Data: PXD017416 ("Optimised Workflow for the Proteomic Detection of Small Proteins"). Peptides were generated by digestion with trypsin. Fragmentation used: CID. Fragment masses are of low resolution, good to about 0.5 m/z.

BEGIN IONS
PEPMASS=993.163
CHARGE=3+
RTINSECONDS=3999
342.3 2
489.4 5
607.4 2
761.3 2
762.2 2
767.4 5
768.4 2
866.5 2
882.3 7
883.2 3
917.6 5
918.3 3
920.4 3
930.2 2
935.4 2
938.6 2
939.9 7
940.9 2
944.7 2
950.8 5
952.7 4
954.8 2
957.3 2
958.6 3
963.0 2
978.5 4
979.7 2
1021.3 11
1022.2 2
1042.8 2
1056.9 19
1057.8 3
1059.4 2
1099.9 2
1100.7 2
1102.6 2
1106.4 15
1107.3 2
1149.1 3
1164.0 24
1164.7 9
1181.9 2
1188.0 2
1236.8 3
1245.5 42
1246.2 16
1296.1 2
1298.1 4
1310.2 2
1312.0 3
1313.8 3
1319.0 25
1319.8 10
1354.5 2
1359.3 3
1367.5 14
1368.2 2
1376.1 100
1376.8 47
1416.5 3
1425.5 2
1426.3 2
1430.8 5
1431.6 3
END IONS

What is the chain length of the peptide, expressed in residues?
25 residues in total.

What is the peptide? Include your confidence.
1. [+57.0215]-AVNFYDVAYDLENALRGSEEFTRLK, 85%

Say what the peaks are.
{"b(3)": 342.3, "b(4)": 489.4, "b(6)": 767.4, "b(6) M+1": 768.4, "y(15)^2": 882.3, "b(8)-NH3": 920.4, "y(17)^2": 1021.3, "y(18)^2": 1056.9, "y(19)^2": 1106.4, "y(20)^2": 1164.0, "y(21)^2": 1245.5, "y(22)^2": 1319.0, "y(23)^2": 1376.1, "y(24)^2": 1425.5}

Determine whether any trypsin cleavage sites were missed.
The missed-cleavage count is 2, with no cut after R16 and R23.

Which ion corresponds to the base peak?
The ion y(23)^2 accounts for m/z 1376.1: the last 23 residues (NFYDVAYDLENALRGSEEFTRLK), charge 2+.

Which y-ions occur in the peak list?
y15, y17, y18, y19, y20, y21, y22, y23 and y24.